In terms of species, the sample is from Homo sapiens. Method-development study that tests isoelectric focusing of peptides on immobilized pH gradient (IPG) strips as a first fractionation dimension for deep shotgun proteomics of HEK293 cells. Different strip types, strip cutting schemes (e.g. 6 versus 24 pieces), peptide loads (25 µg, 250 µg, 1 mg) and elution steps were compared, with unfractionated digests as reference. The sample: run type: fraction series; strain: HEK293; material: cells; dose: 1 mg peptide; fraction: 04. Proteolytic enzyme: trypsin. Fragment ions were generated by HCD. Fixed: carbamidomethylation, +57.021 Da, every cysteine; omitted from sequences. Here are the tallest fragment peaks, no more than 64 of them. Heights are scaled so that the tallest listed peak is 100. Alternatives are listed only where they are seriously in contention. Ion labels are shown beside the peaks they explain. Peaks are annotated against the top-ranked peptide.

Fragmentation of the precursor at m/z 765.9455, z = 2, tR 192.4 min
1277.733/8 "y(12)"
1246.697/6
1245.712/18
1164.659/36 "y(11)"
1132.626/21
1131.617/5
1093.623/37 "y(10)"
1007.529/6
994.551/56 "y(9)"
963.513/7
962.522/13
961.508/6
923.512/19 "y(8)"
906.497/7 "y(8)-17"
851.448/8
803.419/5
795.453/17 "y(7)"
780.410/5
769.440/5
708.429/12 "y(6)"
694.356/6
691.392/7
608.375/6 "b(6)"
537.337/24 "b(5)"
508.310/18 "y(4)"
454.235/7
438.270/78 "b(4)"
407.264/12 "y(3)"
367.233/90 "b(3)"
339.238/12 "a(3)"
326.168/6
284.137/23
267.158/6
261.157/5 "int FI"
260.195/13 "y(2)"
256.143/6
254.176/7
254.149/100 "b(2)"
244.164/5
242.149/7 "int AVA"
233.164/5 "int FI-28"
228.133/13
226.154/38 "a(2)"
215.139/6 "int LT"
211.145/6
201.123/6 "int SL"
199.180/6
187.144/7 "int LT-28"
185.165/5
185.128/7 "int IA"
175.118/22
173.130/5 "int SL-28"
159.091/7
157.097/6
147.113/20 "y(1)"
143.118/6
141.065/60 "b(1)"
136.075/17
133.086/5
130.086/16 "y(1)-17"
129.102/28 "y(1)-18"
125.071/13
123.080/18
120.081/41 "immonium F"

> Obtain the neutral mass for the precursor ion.
Applying (m/z − 1.00728) × 2 yields 1529.876 Da.

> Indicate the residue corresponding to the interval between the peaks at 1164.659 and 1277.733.
The gap is 113.074, which matches leucine or isoleucine (L/I), residue mass 113.084.

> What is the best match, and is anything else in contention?
[Carbamyl]-PIIAVAQSSLTFIK
Confidence: almost certain, 99%
Other candidates: -

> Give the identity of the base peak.
m/z 254.149, ion b(2), the first 2 residues (PI), charge 1+.

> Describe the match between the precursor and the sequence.
We calculate m/z 765.9481, so the error is -3.4 ppm.

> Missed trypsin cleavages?
Missed cleavages: none.

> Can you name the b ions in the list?
b1, b2, b3, b4, b5 and b6.